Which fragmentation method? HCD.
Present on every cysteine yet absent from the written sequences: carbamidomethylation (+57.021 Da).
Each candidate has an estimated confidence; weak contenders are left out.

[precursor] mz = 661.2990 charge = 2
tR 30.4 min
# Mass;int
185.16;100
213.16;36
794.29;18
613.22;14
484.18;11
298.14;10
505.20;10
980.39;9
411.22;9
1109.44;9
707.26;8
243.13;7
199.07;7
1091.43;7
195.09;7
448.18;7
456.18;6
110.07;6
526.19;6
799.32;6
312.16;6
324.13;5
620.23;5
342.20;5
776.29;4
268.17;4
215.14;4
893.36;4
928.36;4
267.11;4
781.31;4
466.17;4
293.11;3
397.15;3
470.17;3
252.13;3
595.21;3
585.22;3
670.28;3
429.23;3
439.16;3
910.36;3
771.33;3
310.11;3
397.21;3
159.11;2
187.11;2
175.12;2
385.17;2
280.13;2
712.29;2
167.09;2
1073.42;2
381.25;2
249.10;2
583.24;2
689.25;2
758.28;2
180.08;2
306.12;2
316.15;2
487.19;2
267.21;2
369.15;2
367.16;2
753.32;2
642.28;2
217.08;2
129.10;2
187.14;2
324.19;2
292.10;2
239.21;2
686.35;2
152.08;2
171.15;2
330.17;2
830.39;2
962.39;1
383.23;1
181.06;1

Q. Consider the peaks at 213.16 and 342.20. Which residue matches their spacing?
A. The observed gap, 129.04, agrees with the residue mass of glutamate (E), 129.04.

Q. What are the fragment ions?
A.
  185.16 a(2)
  213.16 b(2)
  794.29 y(7)
  298.14 internal ESV-H2O
  505.20 y(4)
  980.39 y(9)
  411.22 b(4)-H2O
  1109.44 y(10)
  707.26 y(6)
  243.13 internal IE
  199.07 internal ES-H2O
  1091.43 y(10)-H2O
  195.09 internal GH
  448.18 y(3)
  110.07 imm H
  312.16 internal IES-H2O
  324.13 internal GHE
  620.23 y(5)
  342.20 b(3)
  776.29 y(7)-H2O
  215.14 internal IE-CO
  893.36 y(8)
  267.11 internal HE
  293.11 y(2)-H2O
  397.15 internal SDGH
  429.23 b(4)
  439.16 internal DGHE
  310.11 internal DGH
  159.11 internal SV-CO
  187.11 internal SV
  167.09 internal GH-CO
  249.10 internal HE-H2O
  689.25 y(6)-H2O
  306.12 internal GHE-H2O
  316.15 internal ESV
  487.19 y(4)-H2O
  217.08 internal ES
  324.19 b(3)-H2O
  330.17 internal IES
  962.39 y(9)-H2O

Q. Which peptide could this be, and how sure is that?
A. VIESVSSDGHEY (prob. 99%)

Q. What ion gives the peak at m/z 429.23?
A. For m/z 429.23, the assignment is b(4): the first 4 residues (VIES), charge 1+.